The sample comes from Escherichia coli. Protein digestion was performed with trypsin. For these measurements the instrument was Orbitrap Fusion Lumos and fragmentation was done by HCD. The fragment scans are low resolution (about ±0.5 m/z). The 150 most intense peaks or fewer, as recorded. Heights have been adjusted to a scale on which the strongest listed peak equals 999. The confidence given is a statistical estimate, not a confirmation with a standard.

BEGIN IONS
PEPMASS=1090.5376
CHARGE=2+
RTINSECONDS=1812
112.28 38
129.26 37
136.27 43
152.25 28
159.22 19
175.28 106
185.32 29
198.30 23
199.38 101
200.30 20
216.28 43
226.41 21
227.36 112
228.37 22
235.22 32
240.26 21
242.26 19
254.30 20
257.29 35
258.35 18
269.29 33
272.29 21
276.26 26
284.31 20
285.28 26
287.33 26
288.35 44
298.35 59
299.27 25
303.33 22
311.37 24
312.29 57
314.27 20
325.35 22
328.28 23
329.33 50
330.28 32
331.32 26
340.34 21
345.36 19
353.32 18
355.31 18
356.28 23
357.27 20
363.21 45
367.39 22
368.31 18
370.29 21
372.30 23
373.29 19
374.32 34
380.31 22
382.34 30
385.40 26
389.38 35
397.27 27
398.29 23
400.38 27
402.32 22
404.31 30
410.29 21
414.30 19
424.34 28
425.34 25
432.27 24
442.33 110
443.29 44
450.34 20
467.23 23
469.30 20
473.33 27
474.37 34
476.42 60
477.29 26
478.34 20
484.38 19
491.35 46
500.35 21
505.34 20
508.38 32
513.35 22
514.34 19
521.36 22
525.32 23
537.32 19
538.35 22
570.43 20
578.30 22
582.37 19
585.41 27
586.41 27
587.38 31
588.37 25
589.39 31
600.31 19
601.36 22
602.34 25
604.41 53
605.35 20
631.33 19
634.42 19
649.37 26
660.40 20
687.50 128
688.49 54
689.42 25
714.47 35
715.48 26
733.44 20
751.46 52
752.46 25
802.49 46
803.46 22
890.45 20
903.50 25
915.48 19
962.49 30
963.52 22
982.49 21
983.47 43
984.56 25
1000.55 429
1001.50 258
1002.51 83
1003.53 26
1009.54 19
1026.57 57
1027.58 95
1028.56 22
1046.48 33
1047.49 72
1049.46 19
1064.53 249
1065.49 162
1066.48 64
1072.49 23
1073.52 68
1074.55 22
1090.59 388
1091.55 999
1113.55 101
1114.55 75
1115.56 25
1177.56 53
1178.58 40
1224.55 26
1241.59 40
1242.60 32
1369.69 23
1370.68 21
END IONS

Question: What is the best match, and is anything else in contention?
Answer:
* ILASQSM(ox)QQLPTDM(ox)QSTLR	99%

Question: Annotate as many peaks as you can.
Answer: 175.28 is y1, 199.38 is a2, 227.36 is b2, 288.35 is y2, 298.35 is b3, 367.39 is b4-H2O, 372.30 is y3-NH3, 385.40 is b4, 389.38 is y3, 476.42 is y4, 477.29 is y4 13C, 513.35 is b5, 582.37 is b6-H2O, 586.41 is y5-H2O, 604.41 is y5, 605.35 is y5 13C, 733.44 is y6-H2O, 751.46 is y6, 752.46 is y6 13C, 1047.49 is y9-NH3, 1064.53 is y9, 1065.49 is y9 13C, 1177.56 is y10, 1178.58 is y10 13C

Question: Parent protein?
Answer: Intermembrane transport protein PqiB (pqiB, P43671), residues 464 to 482.

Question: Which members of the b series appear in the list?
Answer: b2, b3, b4 and b5.

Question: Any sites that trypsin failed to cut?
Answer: No.

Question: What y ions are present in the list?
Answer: y1, y2, y3, y4, y5, y6, y9 and y10.